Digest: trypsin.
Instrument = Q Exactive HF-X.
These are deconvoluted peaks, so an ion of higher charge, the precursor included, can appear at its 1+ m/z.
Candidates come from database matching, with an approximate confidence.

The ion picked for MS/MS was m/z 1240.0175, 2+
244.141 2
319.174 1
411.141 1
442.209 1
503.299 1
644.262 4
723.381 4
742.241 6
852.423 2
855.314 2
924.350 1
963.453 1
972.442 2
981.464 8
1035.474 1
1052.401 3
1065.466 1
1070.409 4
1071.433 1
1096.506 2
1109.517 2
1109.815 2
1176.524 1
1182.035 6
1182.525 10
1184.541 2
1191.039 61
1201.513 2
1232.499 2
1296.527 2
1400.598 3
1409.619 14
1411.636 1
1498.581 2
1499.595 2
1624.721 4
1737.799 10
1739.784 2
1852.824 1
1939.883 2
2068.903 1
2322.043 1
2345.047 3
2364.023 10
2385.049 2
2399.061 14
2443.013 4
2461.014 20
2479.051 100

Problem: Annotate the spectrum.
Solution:
| m/z | ion |
|---|---|
| 244.141 | b2 |
| 319.174 | y3 |
| 411.141 | b3 |
| 442.209 | b4-H3PO4 |
| 503.299 | y5 |
| 644.262 | b6-H3PO4 |
| 723.381 | y7 |
| 742.241 | b6 |
| 852.423 | y8 |
| 855.314 | b7 |
| 924.350 | b8-H2O |
| 963.453 | y9-H2O |
| 972.442 | b9-H3PO4 |
| 981.464 | y9 |
| 1052.401 | b9-H2O |
| 1070.409 | b9 |
| 1096.506 | y10 |
| 1191.039 | p-H3PO4++ |
| 1296.527 | b11 |
| 1400.598 | b13-H3PO4 |
| 1409.619 | y13 |
| 1498.581 | b13 |
| 1499.595 | b13 iso1 |
| 1624.721 | y15 |
| 1737.799 | y16 |
| 1852.824 | y17 |
| 1939.883 | y18 |
| 2068.903 | y19 |
| 2479.051 | p |

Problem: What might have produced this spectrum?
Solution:
- SRS[+79.9663]ESDLSQPESDEEGYALSGR - fairly confident, 90%
- S[+79.9663]RSESDLSQPESDEEGYALSGR - doubtful, 5%
The fragments leave the site open.

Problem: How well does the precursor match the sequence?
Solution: Referenced to the computed m/z of 1240.0165, the error is +0.8 ppm.